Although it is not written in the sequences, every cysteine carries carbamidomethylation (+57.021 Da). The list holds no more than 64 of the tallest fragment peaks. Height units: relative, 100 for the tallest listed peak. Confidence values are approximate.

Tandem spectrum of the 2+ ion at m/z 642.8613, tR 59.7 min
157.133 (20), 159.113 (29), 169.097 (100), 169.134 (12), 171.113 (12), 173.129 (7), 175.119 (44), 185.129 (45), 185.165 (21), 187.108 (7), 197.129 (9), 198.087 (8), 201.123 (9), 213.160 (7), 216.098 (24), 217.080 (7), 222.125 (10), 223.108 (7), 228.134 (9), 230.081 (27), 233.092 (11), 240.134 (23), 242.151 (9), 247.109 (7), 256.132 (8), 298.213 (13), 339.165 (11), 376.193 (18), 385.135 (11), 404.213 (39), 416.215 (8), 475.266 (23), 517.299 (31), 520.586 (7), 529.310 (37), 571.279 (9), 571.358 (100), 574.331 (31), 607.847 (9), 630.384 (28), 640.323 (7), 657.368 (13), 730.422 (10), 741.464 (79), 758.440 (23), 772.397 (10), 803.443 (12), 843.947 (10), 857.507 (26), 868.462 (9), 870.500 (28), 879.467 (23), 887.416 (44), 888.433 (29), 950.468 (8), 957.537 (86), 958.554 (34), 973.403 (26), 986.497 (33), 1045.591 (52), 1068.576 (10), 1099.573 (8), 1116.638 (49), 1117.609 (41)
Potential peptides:
- APASTVQILGAEK [99%]
Chemical formula: C56H97N15O19
Theoretical neutral mass: 1283.7085 Da
Precursor error: -0.4 ppm
Intensity explained: 29%
Bonds covered: 8 of 12
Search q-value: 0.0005
Fragment annotation:
157.133 20 ?
159.113 29 ?
169.097 100 b2
169.134 12 ?
171.113 12 ?
173.129 7 ?
175.119 44 ?
185.129 45 ?
185.165 21 ?
187.108 7 ?
197.129 9 ?
198.087 8 ?
201.123 9 ?
213.160 7 ?
216.098 24 ?
217.080 7 ?
222.125 10 b3-H2O
223.108 7 ?
228.134 9 ?
230.081 27 ?
233.092 11 ?
240.134 23 b3
242.151 9 LGA internal
247.109 7 ?
256.132 8 PAS internal
298.213 13 ?
339.165 11 ?
376.193 18 ?
385.135 11 ?
404.213 39 y4
416.215 8 STVQ internal
475.266 23 ?
517.299 31 y5
520.586 7 ?
529.310 37 ?
571.279 9 ?
571.358 100 ?
574.331 31 ?
607.847 9 ?
630.384 28 y6
640.323 7 ?
657.368 13 ?
730.422 10 ?
741.464 79 ?
758.440 23 y7
772.397 10 ?
803.443 12 ?
843.947 10 ?
857.507 26 y8
868.462 9 ?
870.500 28 ?
879.467 23 ?
887.416 44 ?
888.433 29 ?
950.468 8 ?
957.537 86 ?
958.554 34 y9
973.403 26 ?
986.497 33 ?
1045.591 52 y10
1068.576 10 ?
1099.573 8 ?
1116.638 49 y11
1117.609 41 ?

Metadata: The sample: organism: Thalassiosira pseudonana; strain: CCMP1335; material: whole cells; treatment: cobalt added (no zinc); time: log phase; medium: EDTA-buffered trace metal seawater medium. Digestion protease: trypsin. Note that the instrument was Q Exactive.